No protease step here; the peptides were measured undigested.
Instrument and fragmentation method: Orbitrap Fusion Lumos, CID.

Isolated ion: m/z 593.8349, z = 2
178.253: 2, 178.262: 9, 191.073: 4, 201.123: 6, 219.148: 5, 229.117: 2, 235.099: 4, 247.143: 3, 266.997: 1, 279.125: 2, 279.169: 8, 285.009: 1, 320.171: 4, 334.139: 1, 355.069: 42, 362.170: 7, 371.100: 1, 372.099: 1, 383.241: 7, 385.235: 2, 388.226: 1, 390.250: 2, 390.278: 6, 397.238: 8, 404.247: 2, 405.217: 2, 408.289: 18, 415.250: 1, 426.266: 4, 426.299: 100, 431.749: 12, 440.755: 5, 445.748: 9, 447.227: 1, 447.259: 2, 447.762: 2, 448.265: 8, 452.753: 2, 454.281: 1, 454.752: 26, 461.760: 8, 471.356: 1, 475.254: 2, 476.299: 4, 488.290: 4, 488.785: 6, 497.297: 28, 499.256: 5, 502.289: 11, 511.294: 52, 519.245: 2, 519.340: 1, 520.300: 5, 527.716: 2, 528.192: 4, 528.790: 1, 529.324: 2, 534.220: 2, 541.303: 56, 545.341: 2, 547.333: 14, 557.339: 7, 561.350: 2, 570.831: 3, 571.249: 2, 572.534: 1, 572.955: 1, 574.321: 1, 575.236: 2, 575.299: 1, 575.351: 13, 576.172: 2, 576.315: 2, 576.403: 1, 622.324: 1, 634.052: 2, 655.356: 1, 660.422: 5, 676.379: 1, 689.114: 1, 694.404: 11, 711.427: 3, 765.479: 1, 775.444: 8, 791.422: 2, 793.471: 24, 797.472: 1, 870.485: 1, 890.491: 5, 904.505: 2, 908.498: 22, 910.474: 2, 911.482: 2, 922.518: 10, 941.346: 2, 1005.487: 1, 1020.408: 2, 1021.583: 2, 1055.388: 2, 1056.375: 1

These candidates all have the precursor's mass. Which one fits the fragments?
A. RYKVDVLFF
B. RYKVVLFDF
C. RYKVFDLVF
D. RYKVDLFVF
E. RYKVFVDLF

E; RYKVFVDLF.

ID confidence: very high, 99%
Fragment matches: y(2) 279.17 | b(2) 320.17 | int. FVD 362.17 | b(6)++ 397.24 | b(7)-H2O++ 445.75 | b(3) 448.27 | b(7)++ 454.75 | y(4)-H2O 475.25 | b(8)-H2O++ 502.29 | b(8)++ 511.29 | a(4) 519.34 | b(4)-H2O 529.32 | b(4) 547.33 | y(5)-H2O 622.32 | b(5) 694.40 | a(6) 765.48 | b(6) 793.47 | b(7)-H2O 890.49 | b(7) 908.50 | b(8) 1021.58